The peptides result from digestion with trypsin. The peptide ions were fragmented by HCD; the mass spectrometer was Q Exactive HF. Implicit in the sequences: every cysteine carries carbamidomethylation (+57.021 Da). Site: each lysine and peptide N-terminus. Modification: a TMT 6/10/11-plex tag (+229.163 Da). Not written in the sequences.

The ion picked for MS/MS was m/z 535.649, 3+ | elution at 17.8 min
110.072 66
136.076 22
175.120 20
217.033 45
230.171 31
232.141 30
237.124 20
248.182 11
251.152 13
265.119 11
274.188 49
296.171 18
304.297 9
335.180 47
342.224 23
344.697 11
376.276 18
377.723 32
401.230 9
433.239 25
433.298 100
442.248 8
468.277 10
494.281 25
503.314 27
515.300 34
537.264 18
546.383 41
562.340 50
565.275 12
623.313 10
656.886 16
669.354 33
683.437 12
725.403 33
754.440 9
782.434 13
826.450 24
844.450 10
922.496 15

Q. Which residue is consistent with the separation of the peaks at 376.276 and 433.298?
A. The separation is 57.022, consistent with glycine (G) at residue mass 57.021.

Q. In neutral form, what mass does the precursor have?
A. 1603.925 Da, the result of (m/z minus 1.00728) times 3.

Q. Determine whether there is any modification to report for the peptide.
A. The answer is no.

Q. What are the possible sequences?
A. YTPPPHHLGK
Confidence in the match: high

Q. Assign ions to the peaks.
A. 110.072 -> imm H; 136.076 -> imm Y; 230.171 -> tag ion; 342.224 -> y4 2+; 376.276 -> y1; 433.298 -> y2; 494.281 -> b2; 546.383 -> y3; 683.437 -> y4; 922.496 -> b6
Looks chimeric with: THSGGITYEGK, charge 3, m/z 536.63; its peaks: 468.277 -> b2; 562.340 -> y3; 669.354 -> b5; 725.403 -> y4; 782.434 -> b6; 826.450 -> y5